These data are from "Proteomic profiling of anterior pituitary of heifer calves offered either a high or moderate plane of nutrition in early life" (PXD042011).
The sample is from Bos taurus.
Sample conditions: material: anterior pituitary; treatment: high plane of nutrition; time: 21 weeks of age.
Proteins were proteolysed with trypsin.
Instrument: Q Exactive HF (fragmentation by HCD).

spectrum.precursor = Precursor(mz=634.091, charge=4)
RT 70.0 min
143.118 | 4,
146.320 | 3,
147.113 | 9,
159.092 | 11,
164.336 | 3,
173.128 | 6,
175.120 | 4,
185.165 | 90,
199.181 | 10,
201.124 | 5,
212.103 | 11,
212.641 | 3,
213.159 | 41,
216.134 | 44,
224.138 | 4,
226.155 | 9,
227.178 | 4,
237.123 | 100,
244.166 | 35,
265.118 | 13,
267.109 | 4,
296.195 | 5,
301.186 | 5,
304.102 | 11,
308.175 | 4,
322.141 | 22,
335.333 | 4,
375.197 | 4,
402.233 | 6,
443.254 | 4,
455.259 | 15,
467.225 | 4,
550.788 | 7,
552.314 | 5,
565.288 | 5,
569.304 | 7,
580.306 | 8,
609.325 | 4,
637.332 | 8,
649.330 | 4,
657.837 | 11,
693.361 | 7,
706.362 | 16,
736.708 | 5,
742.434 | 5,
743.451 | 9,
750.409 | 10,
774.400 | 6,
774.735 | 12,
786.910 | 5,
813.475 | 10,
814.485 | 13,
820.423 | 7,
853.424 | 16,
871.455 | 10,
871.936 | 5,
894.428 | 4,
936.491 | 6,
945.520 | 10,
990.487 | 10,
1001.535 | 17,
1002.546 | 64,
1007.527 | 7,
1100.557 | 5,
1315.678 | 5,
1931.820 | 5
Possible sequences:
1. VLLSLEHGLWAPNLHFHNPNPK (0.99)
Modifications: none | Chemical formula: C119H177N33O29 | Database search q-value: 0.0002 | Species: Bos taurus | Order not shown by the fragments: S4-H7, G8-W10, P12-L14, P19-N20
What each peak is: {"147.113": "y1", "159.092": "immonium W", "185.165": "a2", "213.159": "b2", "226.155": "y2-H2O", "244.166": "y2", "455.259": "y4", "467.225": "internal-SLEH", "569.304": "y5", "609.325": "y21⁴⁺", "649.330": "y11-NH3²⁺", "657.837": "y11²⁺", "693.361": "y12²⁺", "706.362": "y6", "736.708": "y19³⁺", "774.400": "y20³⁺", "774.735": "y20³⁺+i", "853.424": "y7", "871.455": "y15²⁺", "990.487": "y8"}